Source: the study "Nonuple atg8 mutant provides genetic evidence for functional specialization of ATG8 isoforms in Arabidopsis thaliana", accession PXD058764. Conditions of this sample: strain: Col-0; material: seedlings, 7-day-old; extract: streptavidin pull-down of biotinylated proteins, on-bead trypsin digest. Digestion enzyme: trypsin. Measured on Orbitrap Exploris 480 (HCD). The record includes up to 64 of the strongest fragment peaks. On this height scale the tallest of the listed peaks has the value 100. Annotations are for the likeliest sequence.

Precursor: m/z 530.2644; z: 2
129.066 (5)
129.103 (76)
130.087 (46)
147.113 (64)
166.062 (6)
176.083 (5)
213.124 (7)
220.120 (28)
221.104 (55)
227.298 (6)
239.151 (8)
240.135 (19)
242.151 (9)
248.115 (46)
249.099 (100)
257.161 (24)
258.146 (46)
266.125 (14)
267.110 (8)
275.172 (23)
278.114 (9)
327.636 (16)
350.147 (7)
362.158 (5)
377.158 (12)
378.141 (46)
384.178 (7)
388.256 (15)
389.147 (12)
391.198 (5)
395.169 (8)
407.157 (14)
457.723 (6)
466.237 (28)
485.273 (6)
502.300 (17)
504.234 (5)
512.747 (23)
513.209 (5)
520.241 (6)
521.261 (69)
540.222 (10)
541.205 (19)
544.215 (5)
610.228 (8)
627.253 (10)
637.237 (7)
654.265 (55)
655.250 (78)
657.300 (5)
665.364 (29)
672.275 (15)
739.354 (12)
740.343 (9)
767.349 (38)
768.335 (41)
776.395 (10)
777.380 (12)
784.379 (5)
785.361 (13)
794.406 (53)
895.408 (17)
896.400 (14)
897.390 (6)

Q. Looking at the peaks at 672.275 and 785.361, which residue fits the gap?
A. The separation is 113.086, consistent with leucine or isoleucine (L/I) at residue mass 113.084.

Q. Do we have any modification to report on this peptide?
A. No, none.

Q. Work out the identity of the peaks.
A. 147.113 [y1 +K]; 275.172 [y2 +Q]; 388.256 [y3 +L]; 502.300 [y4 +N]; 665.364 [y5 +Y]; 794.406 [y6 +E]; 466.237 [y7^2 +H]; 266.125 [b2 +QH]; 395.169 [b3 +E]; 672.275 [b5 +YN]; 785.361 [b6 +L]; 129.103 [y1-H2O]; 130.087 [y1-NH3]; 257.161 [y2-H2O]; 258.146 [y2-NH3]; 485.273 [y4-NH3]; 776.395 [y6-H2O]; 777.380 [y6-NH3]; 457.723 [y7-NH3^2]; 248.115 [b2-H2O]; 249.099 [b2-NH3]; 377.158 [b3-H2O]; 378.141 [b3-NH3]; 540.222 [b4-H2O]; 541.205 [b4-NH3]; 654.265 [b5-H2O]; 655.250 [b5-NH3]; 327.636 [b5-H2O^2]; 767.349 [b6-H2O]; 768.335 [b6-NH3]; 384.178 [b6-H2O^2]; 895.408 [b7-H2O]; 896.400 [b7-NH3]; 521.261 [precursor-H2O^2]; 242.151 [int. LQ]; 267.110 [int. HE]; 278.114 [int. YN]; 389.147 [int. EYN-H2O]; 391.198 [int. YNL]; 407.157 [int. EYN]; 520.241 [int. EYNL]; 544.215 [int. HEYN]

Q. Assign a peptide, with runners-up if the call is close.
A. QHEYNLQK 99%

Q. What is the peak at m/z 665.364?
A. The ion observed at m/z 665.364 is y5. It represents the last 5 residues (YNLQK), charge 1+.

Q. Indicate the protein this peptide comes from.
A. At2g45860 (At2g45860, O80833), residues 13 to 20.